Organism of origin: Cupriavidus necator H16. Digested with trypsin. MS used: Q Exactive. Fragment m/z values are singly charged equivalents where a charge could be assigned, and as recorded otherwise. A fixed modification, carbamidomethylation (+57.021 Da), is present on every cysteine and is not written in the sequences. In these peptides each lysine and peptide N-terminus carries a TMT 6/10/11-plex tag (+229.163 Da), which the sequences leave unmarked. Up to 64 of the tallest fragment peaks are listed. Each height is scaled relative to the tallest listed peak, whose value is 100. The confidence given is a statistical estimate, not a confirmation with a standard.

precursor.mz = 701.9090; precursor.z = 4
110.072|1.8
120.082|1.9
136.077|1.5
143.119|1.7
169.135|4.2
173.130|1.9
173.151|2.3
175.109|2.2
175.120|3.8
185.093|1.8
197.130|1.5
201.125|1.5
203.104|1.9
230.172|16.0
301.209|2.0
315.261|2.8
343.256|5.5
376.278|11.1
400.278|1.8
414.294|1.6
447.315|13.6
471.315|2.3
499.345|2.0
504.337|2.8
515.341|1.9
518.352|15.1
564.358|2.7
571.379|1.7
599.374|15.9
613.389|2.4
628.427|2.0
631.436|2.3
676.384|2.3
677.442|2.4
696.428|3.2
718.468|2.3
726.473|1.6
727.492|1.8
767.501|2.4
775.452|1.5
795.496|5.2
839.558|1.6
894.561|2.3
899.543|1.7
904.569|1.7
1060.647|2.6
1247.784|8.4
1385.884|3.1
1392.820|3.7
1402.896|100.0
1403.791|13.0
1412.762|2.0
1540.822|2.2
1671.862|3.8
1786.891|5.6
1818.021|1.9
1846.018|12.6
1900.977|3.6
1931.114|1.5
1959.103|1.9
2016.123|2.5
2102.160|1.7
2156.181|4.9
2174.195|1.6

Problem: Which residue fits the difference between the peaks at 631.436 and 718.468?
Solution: For a gap of 87.032, the match is serine (S), with residue mass 87.032.

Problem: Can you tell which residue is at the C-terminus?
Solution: That is lysine (K).

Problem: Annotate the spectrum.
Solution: 376.28 = y1 | 447.32 = y2 | 518.35 = y3 | 631.44 = y4 | 718.47 = y5 | 301.21 = b1 | 414.29 = b2 | 471.32 = b3 | 599.37 = b4 | 696.43 = b5 | 795.50 = b6 | 894.56 = b7 | 1392.82 = b11 | 1846.02 = b17 | 1959.10 = b18 | 2016.12 = b19 | 2174.20 = b21 | 2156.18 = b21-H2O | 571.38 = a4 | 767.50 = a6 | 1818.02 = a17 | 1931.11 = a18 | 230.17 = tag ion

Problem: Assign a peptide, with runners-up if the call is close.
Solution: {"ALGQPVVIDNRPGAGGNIGASLAAK": 0.99}

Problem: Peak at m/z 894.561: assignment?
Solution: Ion: b7. m/z: 894.561. Corresponds to the first 7 residues (ALGQPVV), charge 1+.

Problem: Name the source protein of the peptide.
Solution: Probable extra-cytoplasmic solute receptor (H16_B0202, Q0K4S1), residues 69 to 93.